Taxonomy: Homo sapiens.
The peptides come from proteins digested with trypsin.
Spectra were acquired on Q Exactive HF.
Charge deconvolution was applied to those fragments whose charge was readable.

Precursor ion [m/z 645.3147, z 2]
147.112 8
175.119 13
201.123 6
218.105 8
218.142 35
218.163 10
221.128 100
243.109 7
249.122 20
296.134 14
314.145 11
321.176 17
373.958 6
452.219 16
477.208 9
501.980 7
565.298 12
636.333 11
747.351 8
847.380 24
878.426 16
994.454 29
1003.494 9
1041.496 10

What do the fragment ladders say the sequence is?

Taking the precursor at m/z 645.3147 with its charge of 2+, we get a neutral mass of 1288.615 Da.

The y-ion series, read from the C-terminus, with a start of 19.018 (water plus a proton):
y1 147.112: +128.094 = K
y3 321.176: +174.064 = possibly A + C, or S + S (order not shown)
y4 452.219: +131.043 = M
y5 565.298: +113.079 = L/I
y6 636.333: +71.035 = A
y8 878.426: +242.093 = possibly N + Q (order not shown)
y9 1041.496: +163.070 = Y
End of the y ladder to MH+: 248.13 = possibly F + T (order not shown)

Sequence with mass gaps: (248.13 Da)Y(242.093 Da)ALM(174.064 Da)K. L is written for L/I.

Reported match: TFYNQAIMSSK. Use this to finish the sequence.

248.13 Da is TF, whose residues add up to 248.116.
242.093 Da is NQ, whose residues add up to 242.102.
174.064 Da is SS, whose residues add up to 174.064.
Peptide mass: 1288.612 Da (calculated).

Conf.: 0.99
Ion assignments:
a2+	221.128
b2+	249.122
y3+	321.176
y8+	878.426
y4+	452.219
y5+	565.298
internal-NQA	314.145
y6+	636.333
y9+	1041.496
internal-YNQA	477.208
y1+	147.112
internal-NQ	243.109